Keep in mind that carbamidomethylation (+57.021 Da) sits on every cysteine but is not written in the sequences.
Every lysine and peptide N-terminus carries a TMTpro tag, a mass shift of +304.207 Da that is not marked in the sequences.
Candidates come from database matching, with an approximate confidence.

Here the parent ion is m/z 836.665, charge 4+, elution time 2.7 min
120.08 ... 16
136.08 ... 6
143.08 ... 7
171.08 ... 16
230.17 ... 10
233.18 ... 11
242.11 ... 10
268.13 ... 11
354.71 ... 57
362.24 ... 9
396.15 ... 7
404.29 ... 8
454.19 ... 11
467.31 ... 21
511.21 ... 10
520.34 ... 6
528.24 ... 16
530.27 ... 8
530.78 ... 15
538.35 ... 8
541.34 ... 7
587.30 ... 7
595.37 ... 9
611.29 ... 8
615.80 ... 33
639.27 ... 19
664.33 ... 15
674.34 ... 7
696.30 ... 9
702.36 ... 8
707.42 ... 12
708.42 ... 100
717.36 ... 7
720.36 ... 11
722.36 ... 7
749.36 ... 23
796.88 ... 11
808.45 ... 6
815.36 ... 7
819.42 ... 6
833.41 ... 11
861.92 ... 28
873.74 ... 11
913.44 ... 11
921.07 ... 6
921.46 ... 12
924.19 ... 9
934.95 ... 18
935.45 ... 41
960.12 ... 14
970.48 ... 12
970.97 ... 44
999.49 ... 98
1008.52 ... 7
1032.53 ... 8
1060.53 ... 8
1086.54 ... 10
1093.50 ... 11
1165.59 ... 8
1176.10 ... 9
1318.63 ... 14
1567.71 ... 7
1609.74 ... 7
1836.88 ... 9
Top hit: unknown

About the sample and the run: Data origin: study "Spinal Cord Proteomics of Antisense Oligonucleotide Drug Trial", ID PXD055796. Sample organism: Homo sapiens. The sample: run type: fraction series; material: spinal cord tissue; extract: high-pH reversed-phase peptide fraction; fraction: 62. Proteolysis was carried out with trypsin. Fragmentation by HCD; spectra measured on Orbitrap Astral.